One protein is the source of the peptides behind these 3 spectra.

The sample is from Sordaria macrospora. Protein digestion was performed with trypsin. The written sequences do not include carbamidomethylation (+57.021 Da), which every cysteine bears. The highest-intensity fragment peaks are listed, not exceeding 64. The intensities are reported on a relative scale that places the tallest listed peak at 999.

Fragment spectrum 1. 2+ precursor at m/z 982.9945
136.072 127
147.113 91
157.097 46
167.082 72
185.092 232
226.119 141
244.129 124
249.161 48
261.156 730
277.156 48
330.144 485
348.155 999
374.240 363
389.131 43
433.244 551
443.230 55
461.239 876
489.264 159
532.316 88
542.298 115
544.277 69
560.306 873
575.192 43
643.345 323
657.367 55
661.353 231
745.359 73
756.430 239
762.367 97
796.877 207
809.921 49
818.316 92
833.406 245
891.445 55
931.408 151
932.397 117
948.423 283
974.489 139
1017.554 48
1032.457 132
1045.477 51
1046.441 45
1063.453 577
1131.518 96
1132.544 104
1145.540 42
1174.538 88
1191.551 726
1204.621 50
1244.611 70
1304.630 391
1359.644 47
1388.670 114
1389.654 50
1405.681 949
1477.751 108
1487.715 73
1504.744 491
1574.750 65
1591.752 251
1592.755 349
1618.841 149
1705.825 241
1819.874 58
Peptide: PSYIVTLKDDASDADINK, probability 0.99
Ions assigned: 147.11 is y1 | 157.10 is a2 | 167.08 is b2-H2O | 185.09 is b2 | 244.13 is y2-NH3 | 249.16 is int. YI-CO | 261.16 is y2 | 277.16 is int. YI | 330.14 is b3-H2O | 348.16 is b3 | 374.24 is y3 | 389.13 is int. DDAS | 433.24 is a4 | 443.23 is b4-H2O | 461.24 is b4 | 489.26 is y4 | 532.32 is a5 | 542.30 is b5-H2O | 560.31 is b5 | 643.35 is b6-H2O | 661.35 is b6 | 756.43 is b7-H2O | 762.37 is y7 | 833.41 is y8 | 931.41 is y9-NH3 | 948.42 is y9 | 974.49 is p-NH3²⁺ | 1017.55 is b9 | 1046.44 is y10-NH3 | 1063.45 is y10 | 1174.54 is y11-NH3 | 1191.55 is y11 | 1304.63 is y12 | 1388.67 is b13-NH3 | 1405.68 is b13 | 1487.72 is y14-NH3 | 1504.74 is y14 | 1591.75 is b15 | 1592.76 is b15 isotope

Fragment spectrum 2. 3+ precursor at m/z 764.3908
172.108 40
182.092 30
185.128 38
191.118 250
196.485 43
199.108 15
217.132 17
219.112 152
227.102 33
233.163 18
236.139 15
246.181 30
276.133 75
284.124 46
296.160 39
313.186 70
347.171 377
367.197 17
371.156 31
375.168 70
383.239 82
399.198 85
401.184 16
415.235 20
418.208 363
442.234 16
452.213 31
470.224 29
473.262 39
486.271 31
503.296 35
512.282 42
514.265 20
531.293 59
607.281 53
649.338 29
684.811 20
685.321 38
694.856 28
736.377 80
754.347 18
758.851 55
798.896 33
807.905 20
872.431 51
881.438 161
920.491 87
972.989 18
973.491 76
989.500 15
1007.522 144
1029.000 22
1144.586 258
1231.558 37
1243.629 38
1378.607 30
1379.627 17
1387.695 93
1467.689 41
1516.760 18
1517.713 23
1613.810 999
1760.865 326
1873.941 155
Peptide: AFQAIFPEGSVHSLASHEHVK, probability 0.99
Ions assigned: 185.13 is int. AI | 191.12 is a2 | 199.11 is int. PE-CO | 219.11 is b2 | 227.10 is int. PE | 246.18 is y2 | 276.13 is int. FQ | 284.12 is int. PEG | 313.19 is int. QAI | 347.17 is b3 | 371.16 is int. PEGS | 383.24 is y3 | 401.18 is b4-NH3 | 418.21 is b4 | 470.22 is int. PEGSV | 503.30 is a5 | 512.28 is y4 | 514.27 is b5-NH3 | 531.29 is b5 | 607.28 is int. PEGSVH | 649.34 is y5 | 736.38 is y6 | 798.90 is y15-NH3²⁺ | 872.43 is y16-NH3²⁺ | 881.44 is b17-H2O²⁺ | 920.49 is y8 | 972.99 is y18²⁺ | 989.50 is y9-H2O | 1007.52 is y9 | 1144.59 is y10 | 1387.70 is y13 | 1516.76 is y14 | 1613.81 is y15 | 1760.87 is y16 | 1873.94 is y17

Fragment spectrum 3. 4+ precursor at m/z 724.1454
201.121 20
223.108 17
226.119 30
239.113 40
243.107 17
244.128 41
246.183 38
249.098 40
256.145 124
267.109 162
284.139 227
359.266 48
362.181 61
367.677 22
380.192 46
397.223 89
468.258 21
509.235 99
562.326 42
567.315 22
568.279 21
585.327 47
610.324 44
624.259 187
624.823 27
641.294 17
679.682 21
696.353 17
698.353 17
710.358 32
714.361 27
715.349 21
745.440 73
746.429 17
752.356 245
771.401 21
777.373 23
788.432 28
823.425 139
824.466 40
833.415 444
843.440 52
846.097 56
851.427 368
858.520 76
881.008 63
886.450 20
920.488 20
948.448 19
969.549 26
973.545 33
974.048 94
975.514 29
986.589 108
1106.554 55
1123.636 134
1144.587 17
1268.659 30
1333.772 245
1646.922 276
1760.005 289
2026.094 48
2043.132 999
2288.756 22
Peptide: HELEDKVPWLANQPLHQLSLADLVK, probability 0.99
Ions assigned: 201.12 is int. LS | 226.12 is int. QP | 239.11 is a2 | 243.11 is int. NQ | 244.13 is int. DK | 246.18 is y2 | 249.10 is b2-H2O | 256.15 is int. PW-CO | 267.11 is b2 | 284.14 is int. PW | 359.27 is y3 | 362.18 is b3-H2O | 367.68 is b6-H2O²⁺ | 380.19 is b3 | 397.22 is int. PWL | 468.26 is int. PWLA | 509.24 is b4 | 562.33 is y10²⁺ | 624.26 is b5 | 710.36 is int. PWLANQ | 745.44 is y7 | 752.36 is b6 | 788.43 is y14²⁺ | 823.43 is a7 | 833.42 is b7-H2O | 851.43 is b7 | 858.52 is y8 | 969.55 is y9-NH3 | 973.55 is y17²⁺ | 986.59 is y9 | 1123.64 is y10 | 1333.77 is y12 | 1646.92 is y15 | 1760.01 is y16 | 2026.09 is y18-NH3 | 2043.13 is y18

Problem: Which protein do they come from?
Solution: Protein-serine/threonine kinase (SMACR_01802, A0A8S9A082).

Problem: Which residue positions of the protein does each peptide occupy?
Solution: PSYIVTLKDDASDADINK (2-19), AFQAIFPEGSVHSLASHEHVK (40-60), HELEDKVPWLANQPLHQLSLADLVK (159-183).

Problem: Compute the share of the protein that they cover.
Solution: 64 of 574 residues (11%).